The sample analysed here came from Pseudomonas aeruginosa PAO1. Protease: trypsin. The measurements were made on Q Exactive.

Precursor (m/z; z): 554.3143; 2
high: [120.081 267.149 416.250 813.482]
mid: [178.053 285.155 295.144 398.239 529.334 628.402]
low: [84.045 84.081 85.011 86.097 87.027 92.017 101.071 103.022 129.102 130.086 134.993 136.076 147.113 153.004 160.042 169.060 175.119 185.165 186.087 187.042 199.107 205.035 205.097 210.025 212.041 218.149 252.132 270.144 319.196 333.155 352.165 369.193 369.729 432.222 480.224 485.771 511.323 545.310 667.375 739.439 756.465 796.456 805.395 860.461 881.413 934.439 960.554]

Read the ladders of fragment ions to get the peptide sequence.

A precursor at m/z 554.3143 with charge 2+ means a neutral mass of 1106.614 Da.

The y series is read from the C-terminus and starts from water plus a proton (19.018):
y1 147.113: +128.095 = K
y2 218.149: +71.036 = A
y3 319.196: +101.047 = T
y4 416.250: +97.054 = P
y5 529.334: +113.084 = L/I
y6 628.402: +99.068 = V
y7 756.465: +128.063 = Q
y8 813.482: +57.017 = G
y9 960.554: +147.072 = F
Remaining mass between the last y ion and MH+: 147.07 = F

Reading the b ions from the N-terminus, with a proton (1.007) as the start:
b2 295.144: +294.137 = tentatively F + F
b3 352.165: +57.021 = G
b4 480.224: +128.059 = Q

The match is the peptide FFGQVLPTAK. Its calculated mass is 1106.612 Da. The ladders do not distinguish L from I.

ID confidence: 99%
Peak annotations:
y1: 147.113
y2: 218.149
y3: 319.196
y4: 416.250
y5: 529.334
y6: 628.402
y7: 756.465
y8: 813.482
y9: 960.554
b2: 295.144
b3: 352.165
b4: 480.224
y1-H2O: 129.102
y1-NH3: 130.086
y4-H2O: 398.239
y5-H2O: 511.323
y7-NH3: 739.439
y7-H2O^2+: 369.729
y8-NH3: 796.456
a2: 267.149
parent-H2O^2+: 545.310
int. GQ: 186.087
int. PT: 199.107
int. FG: 205.097
int. PTA-H2O: 252.132
int. PTA: 270.144
int. GQV: 285.155
int. FGQ: 333.155
int. FGQV: 432.222
Q-NH3 immonium: 84.045
K-NH3 immonium: 84.081
L/I immonium: 86.097
Q immonium: 101.071
F immonium: 120.081